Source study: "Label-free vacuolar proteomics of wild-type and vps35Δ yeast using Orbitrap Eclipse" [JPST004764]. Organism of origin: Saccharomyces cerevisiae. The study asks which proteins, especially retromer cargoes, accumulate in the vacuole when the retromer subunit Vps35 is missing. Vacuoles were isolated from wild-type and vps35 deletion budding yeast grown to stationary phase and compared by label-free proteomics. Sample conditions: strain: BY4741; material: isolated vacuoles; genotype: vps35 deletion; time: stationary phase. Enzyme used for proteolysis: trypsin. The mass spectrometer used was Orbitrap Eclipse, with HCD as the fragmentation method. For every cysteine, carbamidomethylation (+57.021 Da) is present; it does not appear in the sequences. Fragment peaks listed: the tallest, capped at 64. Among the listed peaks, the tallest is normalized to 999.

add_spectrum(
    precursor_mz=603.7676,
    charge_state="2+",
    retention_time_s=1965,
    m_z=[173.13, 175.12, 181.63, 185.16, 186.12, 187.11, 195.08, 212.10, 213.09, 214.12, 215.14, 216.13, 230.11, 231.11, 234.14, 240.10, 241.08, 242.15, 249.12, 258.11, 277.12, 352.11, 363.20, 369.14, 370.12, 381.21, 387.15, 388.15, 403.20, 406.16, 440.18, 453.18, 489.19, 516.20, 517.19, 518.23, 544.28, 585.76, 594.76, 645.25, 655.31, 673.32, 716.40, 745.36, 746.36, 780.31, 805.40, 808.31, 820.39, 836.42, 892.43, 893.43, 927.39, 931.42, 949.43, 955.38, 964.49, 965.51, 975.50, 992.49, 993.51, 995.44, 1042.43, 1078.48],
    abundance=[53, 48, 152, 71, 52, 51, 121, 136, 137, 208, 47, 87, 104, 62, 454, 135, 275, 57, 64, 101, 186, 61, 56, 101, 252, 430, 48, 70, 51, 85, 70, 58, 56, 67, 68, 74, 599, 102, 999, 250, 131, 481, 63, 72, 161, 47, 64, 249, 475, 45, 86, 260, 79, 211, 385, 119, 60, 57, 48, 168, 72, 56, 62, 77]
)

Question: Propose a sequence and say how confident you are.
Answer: QEEFEYFSK
Reliability: 99%

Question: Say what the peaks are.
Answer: prec-H2O++ 594.76, y4 544.28, y5 673.32, y6 820.39, y2 234.14, y3 381.21, y7 949.43, b2-NH3 241.08, b3-NH3 370.12, b5-H2O 645.25, b6-H2O 808.31, y7-H2O 931.42, internal-EF 277.12, b2-H2O 240.10, y5-H2O 655.31, b7-H2O 955.38, a2 230.11, b2 258.11, b3-H2O 369.14, y2-H2O 216.13, internal-EEF 406.16, y8 1078.48, internal-FEY 440.18, internal-EEF-H2O 388.15, b4-NH3 517.19, b4-H2O 516.20, internal-EF-CO 249.12, y3-H2O 363.20, b3 387.15